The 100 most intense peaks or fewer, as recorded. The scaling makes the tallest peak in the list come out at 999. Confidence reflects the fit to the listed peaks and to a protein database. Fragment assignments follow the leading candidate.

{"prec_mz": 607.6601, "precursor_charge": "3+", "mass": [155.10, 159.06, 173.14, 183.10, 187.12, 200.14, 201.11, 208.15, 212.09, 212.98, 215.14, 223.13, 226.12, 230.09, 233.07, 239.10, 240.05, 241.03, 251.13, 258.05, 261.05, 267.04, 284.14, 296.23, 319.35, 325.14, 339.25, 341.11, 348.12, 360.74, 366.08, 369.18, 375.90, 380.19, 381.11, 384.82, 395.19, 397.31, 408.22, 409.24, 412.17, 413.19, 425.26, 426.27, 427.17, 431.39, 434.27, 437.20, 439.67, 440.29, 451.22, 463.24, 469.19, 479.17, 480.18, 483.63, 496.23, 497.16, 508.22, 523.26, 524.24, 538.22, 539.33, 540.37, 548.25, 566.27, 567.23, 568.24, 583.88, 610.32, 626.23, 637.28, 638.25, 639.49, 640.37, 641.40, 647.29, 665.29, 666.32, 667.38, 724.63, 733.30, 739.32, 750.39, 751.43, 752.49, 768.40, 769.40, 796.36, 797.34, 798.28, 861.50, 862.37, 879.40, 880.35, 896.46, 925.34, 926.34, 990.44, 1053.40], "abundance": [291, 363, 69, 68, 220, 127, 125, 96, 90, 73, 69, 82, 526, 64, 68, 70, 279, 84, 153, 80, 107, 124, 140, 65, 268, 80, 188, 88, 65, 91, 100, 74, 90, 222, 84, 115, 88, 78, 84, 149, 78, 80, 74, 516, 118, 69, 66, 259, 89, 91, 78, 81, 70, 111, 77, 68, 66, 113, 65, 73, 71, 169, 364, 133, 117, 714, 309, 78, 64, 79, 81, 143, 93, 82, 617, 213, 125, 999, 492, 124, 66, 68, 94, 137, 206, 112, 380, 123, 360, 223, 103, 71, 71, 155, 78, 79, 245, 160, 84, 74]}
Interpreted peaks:
- 155.10: y1
- 159.06: a2
- 187.12: b2
- 208.15: y2-18
- 226.12: y2
- 339.25: y3
- 384.82: y7^2
- 408.22: y4-18
- 409.24: y4-17 or a4
- 426.27: y4
- 427.17: y4 isotope
- 437.20: b4
- 463.24: b8^2
- 538.22: a5
- 539.33: y5
- 540.37: y5 isotope
- 548.25: b5-18
- 566.27: b5
- 567.23: b5 isotope
- 637.28: a6
- 640.37: y6
- 641.40: y6 isotope
- 647.29: b6-18
- 665.29: b6
- 666.32: b6 isotope
- 750.39: y7-18
- 751.43: y7-17
- 752.49: y7-17 isotope
- 768.40: y7
- 769.40: y7 isotope
- 796.36: b7
- 797.34: b7 isotope
- 896.46: y8
- 925.34: b8
- 926.34: b8 isotope
- 1053.40: b9
Proposed peptides:
  SVLHEVMEQQTLSIAK[+8.0142] (prob. 0.99)
Precursor mass error: -0.5 ppm | Bonds covered: 13 of 15 | From protein: DNA replication licensing factor MCM4 (MCM4, P33991) | Location: 585-600 | Taxon: Homo sapiens | Order not shown by the fragments: S1-V2, L3-H4

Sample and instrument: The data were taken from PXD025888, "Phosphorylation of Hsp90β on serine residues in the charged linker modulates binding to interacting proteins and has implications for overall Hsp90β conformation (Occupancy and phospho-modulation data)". The sample was sourced from Homo sapiens. Mass spectrometer: Orbitrap Fusion. The fragment scans are low resolution (about ±0.5 m/z).